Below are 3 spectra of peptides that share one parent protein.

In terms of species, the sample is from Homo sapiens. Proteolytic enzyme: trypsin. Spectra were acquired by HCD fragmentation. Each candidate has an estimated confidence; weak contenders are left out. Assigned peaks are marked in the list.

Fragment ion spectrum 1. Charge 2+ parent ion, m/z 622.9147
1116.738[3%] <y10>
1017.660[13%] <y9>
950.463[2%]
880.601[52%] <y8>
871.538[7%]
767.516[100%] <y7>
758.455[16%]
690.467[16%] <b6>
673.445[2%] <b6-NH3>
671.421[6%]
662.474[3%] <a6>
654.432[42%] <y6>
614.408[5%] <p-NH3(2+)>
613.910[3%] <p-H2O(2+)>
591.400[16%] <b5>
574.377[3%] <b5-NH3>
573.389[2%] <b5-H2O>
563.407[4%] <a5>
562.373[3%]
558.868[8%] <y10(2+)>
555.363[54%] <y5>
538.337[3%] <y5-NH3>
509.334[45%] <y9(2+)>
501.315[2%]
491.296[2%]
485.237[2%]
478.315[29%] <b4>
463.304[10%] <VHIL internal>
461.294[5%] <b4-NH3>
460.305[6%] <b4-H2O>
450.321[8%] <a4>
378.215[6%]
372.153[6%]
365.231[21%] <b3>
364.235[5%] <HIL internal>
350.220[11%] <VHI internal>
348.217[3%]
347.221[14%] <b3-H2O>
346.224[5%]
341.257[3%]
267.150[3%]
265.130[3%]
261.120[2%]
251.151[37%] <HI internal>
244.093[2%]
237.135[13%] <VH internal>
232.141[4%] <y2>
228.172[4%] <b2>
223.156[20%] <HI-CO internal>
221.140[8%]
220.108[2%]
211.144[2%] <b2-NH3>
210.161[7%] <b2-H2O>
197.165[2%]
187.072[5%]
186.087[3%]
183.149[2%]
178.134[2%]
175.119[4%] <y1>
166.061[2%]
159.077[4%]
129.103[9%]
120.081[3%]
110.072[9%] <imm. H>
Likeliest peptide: KVHILVPLIGR, confident, 99%

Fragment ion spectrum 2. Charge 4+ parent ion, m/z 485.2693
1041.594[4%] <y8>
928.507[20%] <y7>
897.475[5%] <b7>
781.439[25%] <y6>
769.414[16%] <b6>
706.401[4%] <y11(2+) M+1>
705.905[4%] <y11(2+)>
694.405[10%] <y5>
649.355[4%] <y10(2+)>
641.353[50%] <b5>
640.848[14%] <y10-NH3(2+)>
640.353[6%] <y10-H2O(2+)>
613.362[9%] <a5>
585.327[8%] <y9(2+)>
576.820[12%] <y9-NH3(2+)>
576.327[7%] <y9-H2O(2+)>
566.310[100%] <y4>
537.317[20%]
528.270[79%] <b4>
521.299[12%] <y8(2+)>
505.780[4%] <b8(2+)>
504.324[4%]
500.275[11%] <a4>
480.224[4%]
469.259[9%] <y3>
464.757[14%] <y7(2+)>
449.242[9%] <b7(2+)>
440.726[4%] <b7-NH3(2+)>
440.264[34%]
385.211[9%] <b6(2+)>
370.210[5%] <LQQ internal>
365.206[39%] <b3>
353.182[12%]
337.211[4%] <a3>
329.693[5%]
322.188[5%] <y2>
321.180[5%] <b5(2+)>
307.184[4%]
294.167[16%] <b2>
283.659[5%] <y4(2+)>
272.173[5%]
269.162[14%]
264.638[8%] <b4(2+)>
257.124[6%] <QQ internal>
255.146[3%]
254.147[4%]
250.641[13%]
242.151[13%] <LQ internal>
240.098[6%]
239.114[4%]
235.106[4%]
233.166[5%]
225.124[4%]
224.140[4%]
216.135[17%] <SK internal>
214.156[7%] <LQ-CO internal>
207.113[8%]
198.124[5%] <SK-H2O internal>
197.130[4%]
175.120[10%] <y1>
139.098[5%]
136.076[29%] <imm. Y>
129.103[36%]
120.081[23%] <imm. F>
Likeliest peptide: RHAYLQQLFSKPFFR, confident, 99%

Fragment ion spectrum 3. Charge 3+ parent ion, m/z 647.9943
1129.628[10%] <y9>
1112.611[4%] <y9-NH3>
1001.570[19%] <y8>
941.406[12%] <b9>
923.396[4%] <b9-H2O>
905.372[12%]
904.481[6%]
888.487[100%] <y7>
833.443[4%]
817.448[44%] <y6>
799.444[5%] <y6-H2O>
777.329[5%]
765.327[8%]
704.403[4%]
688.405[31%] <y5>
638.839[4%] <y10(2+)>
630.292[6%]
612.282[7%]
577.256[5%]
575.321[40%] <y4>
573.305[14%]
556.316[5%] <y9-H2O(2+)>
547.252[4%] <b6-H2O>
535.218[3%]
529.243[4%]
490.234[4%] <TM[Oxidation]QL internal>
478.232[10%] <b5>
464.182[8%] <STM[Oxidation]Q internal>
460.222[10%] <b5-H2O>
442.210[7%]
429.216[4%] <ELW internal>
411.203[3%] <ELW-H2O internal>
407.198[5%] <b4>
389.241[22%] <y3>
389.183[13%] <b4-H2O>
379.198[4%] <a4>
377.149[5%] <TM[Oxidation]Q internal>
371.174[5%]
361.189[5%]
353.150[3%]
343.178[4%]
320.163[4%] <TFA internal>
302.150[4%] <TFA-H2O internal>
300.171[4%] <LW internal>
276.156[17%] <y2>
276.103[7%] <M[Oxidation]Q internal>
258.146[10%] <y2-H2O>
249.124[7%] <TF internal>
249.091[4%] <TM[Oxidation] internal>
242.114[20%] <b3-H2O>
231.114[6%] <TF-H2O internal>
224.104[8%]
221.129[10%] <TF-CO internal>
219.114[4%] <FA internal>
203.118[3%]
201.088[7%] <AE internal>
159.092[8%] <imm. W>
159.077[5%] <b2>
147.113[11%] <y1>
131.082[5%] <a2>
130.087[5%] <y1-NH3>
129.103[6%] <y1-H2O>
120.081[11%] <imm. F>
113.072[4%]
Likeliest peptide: ASTFASTM[Oxidation]QLAELWLEK, confident, 99%

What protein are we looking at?
Chondroitin sulfate synthase 3 (CHSY3, Q70JA7).

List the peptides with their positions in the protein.
RHAYLQQLFSKPFFR (559-573), KVHILVPLIGR (620-630), ASTFASTMQLAELWLEK (855-871).

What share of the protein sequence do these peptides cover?
They cover 5% of the protein, 43 of its 882 residues.